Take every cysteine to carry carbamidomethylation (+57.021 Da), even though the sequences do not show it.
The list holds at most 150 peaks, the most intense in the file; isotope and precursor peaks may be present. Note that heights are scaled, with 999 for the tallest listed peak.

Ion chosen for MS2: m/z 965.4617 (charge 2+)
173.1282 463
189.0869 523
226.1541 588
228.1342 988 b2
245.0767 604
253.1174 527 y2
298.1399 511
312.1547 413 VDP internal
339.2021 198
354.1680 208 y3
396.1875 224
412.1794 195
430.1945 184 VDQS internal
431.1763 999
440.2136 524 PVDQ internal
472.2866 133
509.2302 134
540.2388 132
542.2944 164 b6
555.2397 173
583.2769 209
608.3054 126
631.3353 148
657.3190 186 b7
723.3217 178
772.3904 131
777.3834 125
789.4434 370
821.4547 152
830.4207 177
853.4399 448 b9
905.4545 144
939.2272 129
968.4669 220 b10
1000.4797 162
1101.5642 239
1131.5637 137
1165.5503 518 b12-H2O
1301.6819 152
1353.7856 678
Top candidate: VQGASVDPVDQSVFFTSF (90%)
PTMs: none | Calculated monoisotopic mass: 1928.9156 Da | Intensity explained: 35% | Backbone bonds with an ion: 7 of 17 | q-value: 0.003 | Source protein: Complement C5 isoform X1 (c5, A0A1S3PRG9) | Residues: 1143-1160 | Taxon: Salmo salar

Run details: Derived from Salmo salar. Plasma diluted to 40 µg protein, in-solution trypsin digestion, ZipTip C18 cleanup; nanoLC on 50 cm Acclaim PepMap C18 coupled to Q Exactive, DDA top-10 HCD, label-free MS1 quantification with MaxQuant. Sample conditions: material: blood plasma. The digestion used trypsin. Instrument for these spectra: Q Exactive.